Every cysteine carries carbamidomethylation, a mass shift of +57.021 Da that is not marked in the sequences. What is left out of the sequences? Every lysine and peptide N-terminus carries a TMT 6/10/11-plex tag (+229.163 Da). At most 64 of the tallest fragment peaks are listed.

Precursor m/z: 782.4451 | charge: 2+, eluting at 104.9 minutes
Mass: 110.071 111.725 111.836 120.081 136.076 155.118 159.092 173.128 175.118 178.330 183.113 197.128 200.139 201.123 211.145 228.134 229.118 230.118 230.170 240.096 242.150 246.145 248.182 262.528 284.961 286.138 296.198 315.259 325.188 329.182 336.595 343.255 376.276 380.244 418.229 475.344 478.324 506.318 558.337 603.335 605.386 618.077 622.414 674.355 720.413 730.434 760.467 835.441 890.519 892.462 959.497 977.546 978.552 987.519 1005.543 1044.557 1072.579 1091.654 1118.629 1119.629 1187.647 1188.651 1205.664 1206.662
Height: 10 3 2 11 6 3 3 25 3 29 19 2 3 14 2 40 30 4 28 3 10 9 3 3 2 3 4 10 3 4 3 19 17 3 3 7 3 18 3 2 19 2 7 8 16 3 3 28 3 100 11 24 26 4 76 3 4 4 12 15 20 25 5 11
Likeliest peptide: IYVDDGLISLQV (99%)
Theoretical neutral mass: 1562.8759 Da; Precursor mass error: -0.1 ppm; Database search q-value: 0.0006; Source protein: Pyruvate kinase PKM (PKM, P14618); Protein's organism: Homo sapiens; Observed mass: 1562.876 Da; Order taken from the database: Q11-V12
Annotation: 892.462 = b6, 1005.543 = b7, 228.134 = y2-H2O, 229.118 = y2-NH3, 230.170 = intact tag, 835.441 = b5, 978.552 = a7 M+1, 1188.651 = b9-H2O M+1, 173.128 = internal IS-CO, 977.546 = a7, 1187.647 = b9-H2O, 183.113 = internal IS-H2O, 605.386 = b3, 343.255 = b1, 506.318 = b2, 720.413 = b4, 1119.629 = b8 M+1, 201.123 = internal IS, 1118.629 = b8, 959.497 = y9, 242.150 = internal LQ, 315.259 = a1, 246.145 = y2, 136.076 = imm(Y), 1205.664 = b9, 329.182 = internal SLQ, 478.324 = a2, 286.138 = internal DGL

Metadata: Source species: Homo sapiens. Recorded for this sample: material: cultured cells. Protein cleavage by trypsin. For these measurements the instrument was Orbitrap Fusion Lumos and fragmentation was done by HCD.